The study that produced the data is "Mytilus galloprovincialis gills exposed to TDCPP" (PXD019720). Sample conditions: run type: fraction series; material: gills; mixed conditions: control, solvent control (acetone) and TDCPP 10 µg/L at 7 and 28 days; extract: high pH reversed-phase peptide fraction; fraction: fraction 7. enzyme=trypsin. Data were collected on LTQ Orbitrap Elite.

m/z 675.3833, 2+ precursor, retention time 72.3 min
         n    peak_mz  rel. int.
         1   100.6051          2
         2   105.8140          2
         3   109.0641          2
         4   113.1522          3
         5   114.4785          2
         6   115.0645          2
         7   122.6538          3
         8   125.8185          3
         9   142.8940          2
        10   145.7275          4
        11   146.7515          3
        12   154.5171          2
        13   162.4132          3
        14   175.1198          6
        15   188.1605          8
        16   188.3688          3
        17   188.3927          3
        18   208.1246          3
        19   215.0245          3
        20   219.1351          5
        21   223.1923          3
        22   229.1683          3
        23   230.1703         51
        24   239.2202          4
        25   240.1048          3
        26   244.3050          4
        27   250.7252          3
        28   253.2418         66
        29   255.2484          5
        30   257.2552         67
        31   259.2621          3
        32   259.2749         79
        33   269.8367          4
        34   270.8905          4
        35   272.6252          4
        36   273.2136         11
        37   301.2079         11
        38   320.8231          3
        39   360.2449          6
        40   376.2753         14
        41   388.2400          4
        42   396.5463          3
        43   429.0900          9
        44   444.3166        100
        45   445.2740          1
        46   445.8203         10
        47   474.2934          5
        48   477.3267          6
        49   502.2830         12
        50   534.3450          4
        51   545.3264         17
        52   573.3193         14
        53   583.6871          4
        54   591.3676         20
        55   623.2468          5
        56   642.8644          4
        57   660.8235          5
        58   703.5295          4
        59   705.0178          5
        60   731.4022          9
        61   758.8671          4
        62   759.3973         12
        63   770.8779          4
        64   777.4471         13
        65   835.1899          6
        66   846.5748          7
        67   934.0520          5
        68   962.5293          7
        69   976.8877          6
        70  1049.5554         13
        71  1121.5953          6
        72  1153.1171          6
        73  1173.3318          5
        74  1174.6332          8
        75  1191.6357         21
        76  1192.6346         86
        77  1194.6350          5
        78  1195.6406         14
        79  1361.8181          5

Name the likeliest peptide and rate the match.
(tmt)-ASGGAWGGTK(tmt) (confidence 99%)

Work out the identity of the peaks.
376.28 y1+, 477.33 y2+, 534.35 y3+, 591.37 y4+, 777.45 y5+, 962.53 y8+, 1049.56 y9+, 301.21 b1+, 388.24 b2+, 502.28 b4+, 573.32 b5+, 759.40 b6+, 273.21 a1+, 360.24 a2+, 545.33 a5+, 731.40 a6+, 230.17 intact tag